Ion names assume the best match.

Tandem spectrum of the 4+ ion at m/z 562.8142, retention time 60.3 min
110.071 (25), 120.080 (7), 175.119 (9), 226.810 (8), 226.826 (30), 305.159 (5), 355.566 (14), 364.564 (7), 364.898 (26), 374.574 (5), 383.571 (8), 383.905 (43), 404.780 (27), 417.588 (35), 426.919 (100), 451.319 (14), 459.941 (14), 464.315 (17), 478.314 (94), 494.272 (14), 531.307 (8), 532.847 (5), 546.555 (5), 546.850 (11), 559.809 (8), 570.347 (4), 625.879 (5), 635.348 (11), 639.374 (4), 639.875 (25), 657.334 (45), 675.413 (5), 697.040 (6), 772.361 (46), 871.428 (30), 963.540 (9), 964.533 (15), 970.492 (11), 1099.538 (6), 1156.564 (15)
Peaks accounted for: 175.119 -> y1 | 494.272 -> y4 | 657.334 -> y5 | 772.361 -> y6 | 871.428 -> y7 | 970.492 -> y8 | 1099.538 -> y9 | 1156.564 -> y10 | 404.780 -> b2++ | 478.314 -> b3++ | 364.898 -> b4+++ | 383.905 -> b5+++ | 639.875 -> b6++ | 426.919 -> b6+++ | 459.941 -> b7+++ | 531.307 -> b9+++ | 305.159 -> y2-NH3 | 110.071 -> imm(H) | 120.080 -> imm(F)
Assignment: (+304.21)-K(+304.21)AFHGEVVDYATFR [high]
Monoisotopic mass: 2247.2297 Da; Error: -0.9 ppm; Backbone bonds with an ion: 10 of 13

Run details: Enzymatic digestion was performed using trypsin. These spectra were measured on Orbitrap Fusion Lumos.